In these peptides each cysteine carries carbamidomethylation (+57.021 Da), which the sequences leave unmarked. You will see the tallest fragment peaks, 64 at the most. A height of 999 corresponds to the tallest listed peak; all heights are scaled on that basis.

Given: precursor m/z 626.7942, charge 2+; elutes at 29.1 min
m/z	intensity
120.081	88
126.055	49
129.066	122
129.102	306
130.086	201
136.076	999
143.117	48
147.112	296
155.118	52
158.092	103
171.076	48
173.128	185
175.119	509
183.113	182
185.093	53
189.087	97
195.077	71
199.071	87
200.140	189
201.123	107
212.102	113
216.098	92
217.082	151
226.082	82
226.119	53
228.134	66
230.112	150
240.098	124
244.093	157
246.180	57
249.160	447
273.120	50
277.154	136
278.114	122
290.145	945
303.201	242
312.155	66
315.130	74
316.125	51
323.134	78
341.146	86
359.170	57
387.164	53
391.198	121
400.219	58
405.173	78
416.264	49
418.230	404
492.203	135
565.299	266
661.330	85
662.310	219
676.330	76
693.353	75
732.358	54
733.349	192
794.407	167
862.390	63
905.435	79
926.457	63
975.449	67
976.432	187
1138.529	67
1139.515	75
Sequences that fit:
  LYNEAGISN[Deamidated]DR, probability 99%
Mods: deamidation on N9; Theoretical neutral mass: 1251.5731 Da; Mass error: +0.6 ppm; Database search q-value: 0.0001; Source protein: Transaldolase (tal, B4F2V2); Position in protein: 118-128; Organism: Proteus mirabilis; Stretches of unproven order: L1-Y2, G6-I7
Peak identities: 129.07 = internal AG, 136.08 = imm Y, 158.09 = y1-NH3, 173.13 = internal IS-CO, 175.12 = y1, 183.11 = internal IS-H2O, 201.12 = internal IS, 216.10 = internal NE-CO, 226.08 = internal NE-H2O, 244.09 = internal NE, 249.16 = a2, 273.12 = y2-NH3, 277.15 = b2, 278.11 = internal YN, 290.15 = y2, 315.13 = internal NEA, 387.16 = y3-H2O, 391.20 = b3, 405.17 = y3, 492.20 = y4, 662.31 = y6, 733.35 = y7, 862.39 = y8, 976.43 = y9

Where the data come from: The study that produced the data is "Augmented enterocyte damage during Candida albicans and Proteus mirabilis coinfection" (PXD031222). Species listed for the study: Candida albicans and Proteus mirabilis HI4320. The digesting enzyme was trypsin. The experiment used Q Exactive HF as its mass spectrometer.